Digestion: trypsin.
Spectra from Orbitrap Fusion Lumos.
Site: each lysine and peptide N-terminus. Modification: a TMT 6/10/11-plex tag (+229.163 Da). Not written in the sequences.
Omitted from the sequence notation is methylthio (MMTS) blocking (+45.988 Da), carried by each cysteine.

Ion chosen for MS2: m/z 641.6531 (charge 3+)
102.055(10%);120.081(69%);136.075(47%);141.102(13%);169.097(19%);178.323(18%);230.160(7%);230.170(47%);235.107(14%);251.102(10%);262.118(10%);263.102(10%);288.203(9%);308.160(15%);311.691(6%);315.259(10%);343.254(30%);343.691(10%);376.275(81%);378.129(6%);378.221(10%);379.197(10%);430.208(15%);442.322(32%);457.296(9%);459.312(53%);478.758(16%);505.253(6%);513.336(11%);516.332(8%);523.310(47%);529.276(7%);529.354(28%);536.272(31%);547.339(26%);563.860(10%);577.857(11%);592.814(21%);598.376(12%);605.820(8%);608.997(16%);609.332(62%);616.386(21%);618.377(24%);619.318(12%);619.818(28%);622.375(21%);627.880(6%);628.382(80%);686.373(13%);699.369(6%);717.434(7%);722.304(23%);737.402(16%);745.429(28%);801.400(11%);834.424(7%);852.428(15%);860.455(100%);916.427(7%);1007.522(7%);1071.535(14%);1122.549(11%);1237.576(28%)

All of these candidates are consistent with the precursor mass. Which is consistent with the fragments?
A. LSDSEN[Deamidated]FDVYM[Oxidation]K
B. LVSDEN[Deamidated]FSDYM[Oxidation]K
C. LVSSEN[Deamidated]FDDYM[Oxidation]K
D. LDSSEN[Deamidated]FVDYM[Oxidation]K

The answer is C. Matched b and y fragment ions: 6 for A, 10 for B, 15 for C and 8 for D.

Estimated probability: 99%
Peak assignments:
* 102.055 = imm E
* 120.081 = imm F
* 136.075 = imm Y
* 230.170 = tag ion
* 235.107 = N[Deamidated]F-CO internal
* 263.102 = N[Deamidated]F internal
* 311.691 = y3-CH4SO^2+
* 315.259 = a1
* 343.254 = b1
* 343.691 = y3^2+
* 376.275 = y1
* 378.129 = N[Deamidated]FD internal
* 442.322 = b2
* 459.312 = y2-CH4SO
* 523.310 = y2
* 529.354 = b3
* 598.376 = b4-H2O
* 616.386 = b4
* 622.375 = y3-CH4SO
* 686.373 = y3
* 717.434 = a5
* 737.402 = y4-CH4SO
* 745.429 = b5
* 801.400 = y4
* 852.428 = y5-CH4SO
* 860.455 = b6
* 916.427 = y5
* 1007.522 = b7
* 1122.549 = b8
* 1237.576 = b9